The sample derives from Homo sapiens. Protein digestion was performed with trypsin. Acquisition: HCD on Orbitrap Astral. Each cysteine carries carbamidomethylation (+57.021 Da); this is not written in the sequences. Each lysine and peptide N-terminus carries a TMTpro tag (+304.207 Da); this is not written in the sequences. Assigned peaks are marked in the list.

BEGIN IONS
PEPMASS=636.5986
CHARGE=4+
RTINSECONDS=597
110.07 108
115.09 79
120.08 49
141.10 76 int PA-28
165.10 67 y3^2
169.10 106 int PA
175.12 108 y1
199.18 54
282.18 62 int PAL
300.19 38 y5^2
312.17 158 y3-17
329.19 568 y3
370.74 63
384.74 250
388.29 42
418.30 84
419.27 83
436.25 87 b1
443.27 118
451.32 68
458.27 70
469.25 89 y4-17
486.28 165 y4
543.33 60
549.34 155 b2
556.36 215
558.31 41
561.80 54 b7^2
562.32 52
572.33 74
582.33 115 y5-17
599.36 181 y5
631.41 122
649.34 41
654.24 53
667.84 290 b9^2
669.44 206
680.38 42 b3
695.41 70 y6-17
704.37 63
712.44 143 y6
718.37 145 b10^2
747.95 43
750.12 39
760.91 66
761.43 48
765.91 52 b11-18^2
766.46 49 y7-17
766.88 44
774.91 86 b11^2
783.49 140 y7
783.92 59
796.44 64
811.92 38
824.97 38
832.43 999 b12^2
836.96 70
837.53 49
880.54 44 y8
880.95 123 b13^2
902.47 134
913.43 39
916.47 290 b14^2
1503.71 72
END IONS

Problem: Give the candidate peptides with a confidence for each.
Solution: MIMATNRPDTLDPALLR(+0.98)PGR, 0.90

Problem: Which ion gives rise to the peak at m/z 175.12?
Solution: Assignment for m/z 175.12: y1, i.e. the last residue (R), charge 1+.

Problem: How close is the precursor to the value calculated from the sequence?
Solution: m/z (calc) = 636.5994; error = -1.2 ppm.